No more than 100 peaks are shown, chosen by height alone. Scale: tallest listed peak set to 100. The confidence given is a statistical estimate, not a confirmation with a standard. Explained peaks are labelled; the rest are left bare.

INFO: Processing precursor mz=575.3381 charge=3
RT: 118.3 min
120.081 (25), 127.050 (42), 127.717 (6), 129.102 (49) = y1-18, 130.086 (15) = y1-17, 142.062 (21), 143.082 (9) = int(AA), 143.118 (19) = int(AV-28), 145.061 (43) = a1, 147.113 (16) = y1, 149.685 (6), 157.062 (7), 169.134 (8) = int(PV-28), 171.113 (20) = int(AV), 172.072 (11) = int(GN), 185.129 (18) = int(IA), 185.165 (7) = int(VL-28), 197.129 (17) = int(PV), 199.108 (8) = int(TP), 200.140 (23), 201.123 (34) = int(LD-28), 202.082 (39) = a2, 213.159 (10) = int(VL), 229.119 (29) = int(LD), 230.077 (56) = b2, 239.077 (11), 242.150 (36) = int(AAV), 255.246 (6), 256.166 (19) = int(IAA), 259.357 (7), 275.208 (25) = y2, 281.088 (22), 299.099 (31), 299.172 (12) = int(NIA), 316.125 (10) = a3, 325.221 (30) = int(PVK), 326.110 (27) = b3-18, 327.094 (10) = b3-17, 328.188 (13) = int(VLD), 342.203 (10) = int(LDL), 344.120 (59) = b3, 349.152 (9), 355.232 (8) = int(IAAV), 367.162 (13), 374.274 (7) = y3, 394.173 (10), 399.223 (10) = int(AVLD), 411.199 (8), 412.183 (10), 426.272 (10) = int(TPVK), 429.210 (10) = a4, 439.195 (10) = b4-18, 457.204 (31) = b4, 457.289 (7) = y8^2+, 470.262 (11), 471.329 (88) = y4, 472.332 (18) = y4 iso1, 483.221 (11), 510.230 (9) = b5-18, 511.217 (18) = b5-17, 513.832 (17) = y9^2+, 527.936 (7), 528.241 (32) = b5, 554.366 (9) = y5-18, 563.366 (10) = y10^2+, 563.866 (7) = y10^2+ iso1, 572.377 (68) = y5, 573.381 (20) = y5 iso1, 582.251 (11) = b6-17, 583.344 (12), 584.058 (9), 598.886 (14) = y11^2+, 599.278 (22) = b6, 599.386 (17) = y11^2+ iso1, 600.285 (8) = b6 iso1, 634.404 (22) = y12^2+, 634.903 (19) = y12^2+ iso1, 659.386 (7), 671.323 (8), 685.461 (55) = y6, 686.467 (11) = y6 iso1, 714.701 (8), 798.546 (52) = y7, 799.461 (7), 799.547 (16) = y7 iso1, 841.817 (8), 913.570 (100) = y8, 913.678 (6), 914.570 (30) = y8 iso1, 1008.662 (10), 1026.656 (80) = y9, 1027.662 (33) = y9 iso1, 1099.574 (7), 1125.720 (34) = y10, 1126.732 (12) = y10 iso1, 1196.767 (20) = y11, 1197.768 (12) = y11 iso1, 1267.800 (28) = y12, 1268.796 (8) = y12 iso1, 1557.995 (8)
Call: D(cam)GNIAAVLDLLTPVKK, 35%; or (cam)-DGNIAAVLDLLTPVKK, 25%
Same sequence; the site is what is uncertain.
Measured neutral mass: 1722.992 Da

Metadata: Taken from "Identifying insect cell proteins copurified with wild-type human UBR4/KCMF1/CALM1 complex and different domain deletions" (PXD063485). Taxon: Trichoplusia ni. Conditions of this sample: strain: High Five cells; material: purified recombinant human UBR4/KCMF1/CALM1 complex with copurified insect proteins; extract: HisTrap affinity and size-exclusion purification. Protease: trypsin. These are HCD spectra acquired on Orbitrap Exploris 480.